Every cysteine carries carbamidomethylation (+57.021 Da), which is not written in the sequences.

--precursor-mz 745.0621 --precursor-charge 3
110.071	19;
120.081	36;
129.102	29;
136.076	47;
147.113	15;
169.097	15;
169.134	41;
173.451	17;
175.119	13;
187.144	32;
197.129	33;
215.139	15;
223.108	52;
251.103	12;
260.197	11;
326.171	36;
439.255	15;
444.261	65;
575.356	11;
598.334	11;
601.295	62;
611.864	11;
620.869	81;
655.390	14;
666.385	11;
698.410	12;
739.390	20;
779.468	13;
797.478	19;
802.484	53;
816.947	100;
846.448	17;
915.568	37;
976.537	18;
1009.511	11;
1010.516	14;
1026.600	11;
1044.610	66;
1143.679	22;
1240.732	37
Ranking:
1. RSEIDPNIAERFELFIAGR (0.60)
Measured neutral mass: 2232.164 Da
Annotated peaks:
y1	175.119
y14^2	816.947
b5	601.295
parent-NH3^3	739.390
internal IDP	326.171
F immonium	120.081

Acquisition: Organisms in this study: Sulfurospirillum multivorans and Sulfurospirillum cavolei NBRC 109482. The sample: material: cells; extract: crude extract, short SDS gel cleanup. Protease used: trypsin. These are HCD spectra acquired on Orbitrap Fusion.